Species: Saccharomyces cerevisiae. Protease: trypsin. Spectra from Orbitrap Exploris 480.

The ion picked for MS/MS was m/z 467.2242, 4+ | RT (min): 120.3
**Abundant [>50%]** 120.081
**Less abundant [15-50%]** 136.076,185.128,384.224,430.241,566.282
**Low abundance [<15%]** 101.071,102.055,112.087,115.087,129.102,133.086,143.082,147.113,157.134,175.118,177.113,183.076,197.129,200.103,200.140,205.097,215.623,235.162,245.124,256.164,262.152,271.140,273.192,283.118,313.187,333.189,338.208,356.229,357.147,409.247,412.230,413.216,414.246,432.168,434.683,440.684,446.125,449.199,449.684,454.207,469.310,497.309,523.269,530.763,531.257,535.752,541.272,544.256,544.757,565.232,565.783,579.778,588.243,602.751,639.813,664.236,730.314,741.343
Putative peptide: LAAQIFGSYNAFEPASR with an aluminium ion in place of three protons (+23.958 Da) (unlocalised) 90%
Protein's organism: Saccharomyces cerevisiae
Neutral mass: 1864.868 Da
Assignments: {"120.081": "immonium F", "430.241": "y4", "384.224": "b4", "136.076": "immonium Y", "185.128": "b2", "200.103": "internal-AQ", "101.071": "immonium Q", "565.232": "y5-H2O", "215.623": "y4^2", "175.118": "y1", "271.140": "internal-AAQ", "333.189": "y3", "157.134": "a2", "256.164": "b3", "262.152": "y2", "497.309": "b5", "356.229": "a4", "413.216": "y4-NH3", "115.087": "internal-AA-CO", "143.082": "internal-AA", "205.097": "internal-FG", "730.314": "y6", "602.751": "y11-H2O^2", "283.118": "y5-H2O^2", "245.124": "y2-NH3", "469.310": "a5", "412.230": "y4-H2O", "313.187": "internal-AQI", "112.087": "immonium R-NH3", "449.684": "y8-NH3^2", "449.199": "y8-H2O^2", "357.147": "y6-NH3^2"}